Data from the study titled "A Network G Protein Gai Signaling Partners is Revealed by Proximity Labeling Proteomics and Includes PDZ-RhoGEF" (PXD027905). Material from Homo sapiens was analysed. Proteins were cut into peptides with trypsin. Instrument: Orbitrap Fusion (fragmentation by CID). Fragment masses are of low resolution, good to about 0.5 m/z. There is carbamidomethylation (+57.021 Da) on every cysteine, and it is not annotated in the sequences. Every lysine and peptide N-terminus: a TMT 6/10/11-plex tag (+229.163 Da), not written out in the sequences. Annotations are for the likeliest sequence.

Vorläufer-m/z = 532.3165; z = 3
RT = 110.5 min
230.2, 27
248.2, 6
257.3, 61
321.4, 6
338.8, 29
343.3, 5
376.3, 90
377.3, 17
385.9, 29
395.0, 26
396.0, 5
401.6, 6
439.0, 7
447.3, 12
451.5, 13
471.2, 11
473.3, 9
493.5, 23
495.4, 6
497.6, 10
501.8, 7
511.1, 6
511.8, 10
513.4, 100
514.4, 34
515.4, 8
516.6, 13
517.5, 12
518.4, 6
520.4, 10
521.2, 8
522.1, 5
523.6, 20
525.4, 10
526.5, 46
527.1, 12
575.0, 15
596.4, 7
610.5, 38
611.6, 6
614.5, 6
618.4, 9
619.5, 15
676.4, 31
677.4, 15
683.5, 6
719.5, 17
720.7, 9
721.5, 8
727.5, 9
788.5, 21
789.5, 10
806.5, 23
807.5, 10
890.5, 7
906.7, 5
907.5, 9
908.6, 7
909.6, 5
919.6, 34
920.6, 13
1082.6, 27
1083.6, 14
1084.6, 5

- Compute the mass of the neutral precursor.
  1593.928 Da, obtained as 3 × (m/z − 1.00728).

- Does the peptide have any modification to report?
  No, none to report.

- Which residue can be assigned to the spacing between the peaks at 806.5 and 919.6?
  Gap: 113.1 | Match: leucine or isoleucine (L/I) | Residue mass: 113.1

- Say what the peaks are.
  376.3 y1 +K
513.4 y2 +H
257.3 y2^2+
676.4 y3 +Y
338.8 y3^2+
439.0 y5^2+ +SL
343.3 b1 +I
618.4 b3 +QF
719.5 b4 +T
806.5 b5 +S
919.6 b6 +L
1082.6 b7 +Y
610.5 b8^2+ +H
495.4 y2-18
788.5 b5-18
451.5 b6-18^2+
526.5 precursor-18^3+
377.3 y1 isotope
514.4 y2 isotope
677.4 y3 isotope
807.5 b5 isotope
920.6 b6 isotope
1083.6 b7 isotope

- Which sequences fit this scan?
  - IQFTSLYHK - near certain

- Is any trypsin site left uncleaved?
  Zero missed sites.

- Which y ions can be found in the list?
  y1, y2, y3 and y5.